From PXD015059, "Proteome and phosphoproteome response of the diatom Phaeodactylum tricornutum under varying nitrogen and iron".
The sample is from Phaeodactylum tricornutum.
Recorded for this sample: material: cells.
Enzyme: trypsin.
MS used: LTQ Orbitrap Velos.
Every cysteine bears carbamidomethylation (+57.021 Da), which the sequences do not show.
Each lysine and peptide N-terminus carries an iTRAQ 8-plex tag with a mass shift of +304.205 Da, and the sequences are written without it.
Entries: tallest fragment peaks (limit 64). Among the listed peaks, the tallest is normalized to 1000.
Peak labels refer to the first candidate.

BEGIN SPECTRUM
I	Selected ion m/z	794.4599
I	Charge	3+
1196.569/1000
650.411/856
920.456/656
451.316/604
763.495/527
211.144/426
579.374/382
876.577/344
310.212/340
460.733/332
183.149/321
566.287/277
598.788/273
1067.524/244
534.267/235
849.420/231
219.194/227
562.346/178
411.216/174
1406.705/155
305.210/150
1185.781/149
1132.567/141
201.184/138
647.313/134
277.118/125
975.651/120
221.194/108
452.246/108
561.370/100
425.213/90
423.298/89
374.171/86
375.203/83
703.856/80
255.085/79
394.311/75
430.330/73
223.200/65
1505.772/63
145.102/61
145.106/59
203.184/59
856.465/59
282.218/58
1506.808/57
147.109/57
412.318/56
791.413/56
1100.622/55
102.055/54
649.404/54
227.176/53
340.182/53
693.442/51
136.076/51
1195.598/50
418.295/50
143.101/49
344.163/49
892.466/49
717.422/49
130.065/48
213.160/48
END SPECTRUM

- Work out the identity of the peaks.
  451.32 -> y1, 579.37 -> y2, 650.41 -> y3, 763.50 -> y4, 876.58 -> y5, 975.65 -> y6, 1185.78 -> y8, 452.25 -> b1, 566.29 -> b2, 849.42 -> b4, 920.46 -> b5, 1067.52 -> b6, 1196.57 -> b7, 1406.71 -> b9, 1505.77 -> b10, 562.35 -> y2-NH3, 649.40 -> y9-NH3^2, 1132.57 -> b7-CH4SO, 892.47 -> a5, 183.15 -> internal PL-CO, 211.14 -> internal PL, 213.16 -> internal LV, 227.18 -> internal IL, 277.12 -> internal FE, 310.21 -> internal PLV, 374.17 -> internal FEP, 423.30 -> internal PLVI, 102.06 -> Imm-E, 305.21 -> intact tag

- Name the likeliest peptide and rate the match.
  #1 M[Oxidation]NPWAFEPLVILAQK [very strong, 99%]

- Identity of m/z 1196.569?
  The annotation at m/z 1196.569 is b7, which stands for the first 7 residues (MNPWAFE), charge 1+.

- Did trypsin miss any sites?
  No missed cleavages.

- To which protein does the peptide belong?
  DUF6817 domain-containing protein (PTTT1_LOCUS39261, A0A8J9SSX1), residues 311 to 325.

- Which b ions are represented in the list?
  b1, b2, b4, b5, b6, b7, b9 and b10.